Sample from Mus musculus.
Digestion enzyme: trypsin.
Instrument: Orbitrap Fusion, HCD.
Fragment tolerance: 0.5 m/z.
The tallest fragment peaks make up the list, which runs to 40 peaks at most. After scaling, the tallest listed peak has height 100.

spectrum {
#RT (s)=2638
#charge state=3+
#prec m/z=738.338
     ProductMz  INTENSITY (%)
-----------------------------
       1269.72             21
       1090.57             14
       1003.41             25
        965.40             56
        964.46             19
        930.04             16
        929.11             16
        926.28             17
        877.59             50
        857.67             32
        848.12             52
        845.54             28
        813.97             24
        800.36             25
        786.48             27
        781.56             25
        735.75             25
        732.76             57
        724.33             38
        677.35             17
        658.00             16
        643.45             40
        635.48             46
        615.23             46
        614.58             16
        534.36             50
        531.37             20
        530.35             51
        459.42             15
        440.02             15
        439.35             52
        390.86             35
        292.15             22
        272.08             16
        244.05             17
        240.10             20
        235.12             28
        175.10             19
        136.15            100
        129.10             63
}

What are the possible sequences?
[Gln->pyro-Glu]-QMEKDETVSDCSPHIANIGR, probability 0.99

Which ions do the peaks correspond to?
y1 175.10; y4 459.42; y5 530.35; y6 643.45; y7 2+ 390.86; y8 877.59; y8 2+ 439.35; y9 964.46; y10 2+ 534.36; y12 1269.72; y12 2+ 635.48; y14 2+ 735.75; y15 2+ 800.36; y16 2+ 857.67; y18 3+ 658.00; b5 615.23; b7 845.54; a9 1003.41; prec-H2O 3+ 732.76; y5 isotope 531.37

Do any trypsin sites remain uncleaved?
1, namely after K4.

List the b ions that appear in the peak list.
b5 and b7.

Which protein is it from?
F-actin-capping protein subunit beta (Capzb, P47757), residues 196 to 215.

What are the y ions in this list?
y1, y4, y5, y6, y7, y8, y9, y10, y12, y14, y15, y16 and y18.